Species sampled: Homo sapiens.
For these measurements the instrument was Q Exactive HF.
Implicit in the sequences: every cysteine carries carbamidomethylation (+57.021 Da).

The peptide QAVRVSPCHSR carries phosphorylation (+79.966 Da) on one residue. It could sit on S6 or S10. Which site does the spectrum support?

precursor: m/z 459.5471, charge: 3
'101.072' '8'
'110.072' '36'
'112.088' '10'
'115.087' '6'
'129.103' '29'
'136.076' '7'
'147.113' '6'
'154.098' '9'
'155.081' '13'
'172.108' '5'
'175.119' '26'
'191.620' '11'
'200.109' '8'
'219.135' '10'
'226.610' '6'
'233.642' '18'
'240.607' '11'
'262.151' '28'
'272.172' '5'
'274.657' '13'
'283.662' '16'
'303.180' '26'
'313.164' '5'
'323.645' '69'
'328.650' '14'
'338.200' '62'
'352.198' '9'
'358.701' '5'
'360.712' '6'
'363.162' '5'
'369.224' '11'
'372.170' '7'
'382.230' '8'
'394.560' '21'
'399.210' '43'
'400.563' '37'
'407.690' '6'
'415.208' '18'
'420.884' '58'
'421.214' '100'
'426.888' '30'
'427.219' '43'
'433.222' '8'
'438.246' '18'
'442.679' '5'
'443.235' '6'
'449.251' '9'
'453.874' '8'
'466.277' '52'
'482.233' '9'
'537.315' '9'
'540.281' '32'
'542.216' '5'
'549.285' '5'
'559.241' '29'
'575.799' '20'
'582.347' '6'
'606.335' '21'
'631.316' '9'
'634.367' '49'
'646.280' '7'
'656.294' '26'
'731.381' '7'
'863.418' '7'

Judged by y2 at 262.151, y3 at 399.210 and y4 at 559.241, the fit is to S6 and not to S10. It sits on S6: QAVRVS[+79.9663]PCHSR.

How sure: near certain
What each peak is: y1 175.119; y2 262.151; y3 399.210; y4 559.241; y5 656.294; y5^2 328.650; y4-NH3 542.216; y6-H3PO4^2 363.162; y9-H3PO4^2 540.281; y10-H3PO4^2 575.799; b4-NH3 438.246; b4-H2O^2 219.135; b5-NH3 537.315; b7-H3PO4^2 360.712; a1 101.072; a2 172.108; p-H3PO4^3 426.888; p-NH3^3 453.874; immonium H 110.072; immonium R-NH3 112.088; p-H3PO4^3 isotope 427.219